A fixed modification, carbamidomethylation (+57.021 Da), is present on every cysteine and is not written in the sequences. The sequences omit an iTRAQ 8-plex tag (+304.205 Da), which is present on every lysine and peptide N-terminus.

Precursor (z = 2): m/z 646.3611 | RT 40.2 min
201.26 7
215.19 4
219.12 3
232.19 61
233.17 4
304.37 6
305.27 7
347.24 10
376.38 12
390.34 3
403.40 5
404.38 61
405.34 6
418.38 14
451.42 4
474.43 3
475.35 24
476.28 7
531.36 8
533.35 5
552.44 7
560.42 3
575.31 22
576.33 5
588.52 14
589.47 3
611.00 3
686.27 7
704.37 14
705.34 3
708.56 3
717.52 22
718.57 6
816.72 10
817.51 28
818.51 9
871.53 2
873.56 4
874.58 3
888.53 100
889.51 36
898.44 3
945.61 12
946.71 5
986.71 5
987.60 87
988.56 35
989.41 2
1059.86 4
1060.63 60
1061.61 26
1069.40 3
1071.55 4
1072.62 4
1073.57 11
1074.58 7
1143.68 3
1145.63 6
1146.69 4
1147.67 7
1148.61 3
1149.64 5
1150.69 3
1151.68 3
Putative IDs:
1. VALEVEDGR - 99%
Mods: only the fixed ones
Calculated monoisotopic mass: 1290.7086 Da
Bond coverage: 7 of 8
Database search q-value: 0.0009
Order not fixed by the main ion series: G8-R9
Fragment assignments: y2-NH3 215.19, y2 232.19, y3 347.24, a1 376.38, b1 404.38, b1 13C 405.34, b2 475.35, a3 560.42, y5 575.31, y5 13C 576.33, b3 588.52, b3 13C 589.47, y6 704.37, y6 13C 705.34, b4 717.52, b4 13C 718.57, b5 816.72, y7 817.51, y7 13C 818.51, y8-NH3 871.53, y8 888.53, y8 13C 889.51, b6 945.61, b6 13C 946.71, b7 1060.63, b7 13C 1061.61

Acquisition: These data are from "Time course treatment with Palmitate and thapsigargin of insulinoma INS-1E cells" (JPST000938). Sample species: Rattus rattus. Sample details: material: INS-1E insulinoma cells; strain: INS-1E. The protein sample was treated with trypsin for digestion. The peptide ions were fragmented by CID; the mass spectrometer was LTQ Orbitrap Velos. Fragment m/z values are accurate only to about 0.5.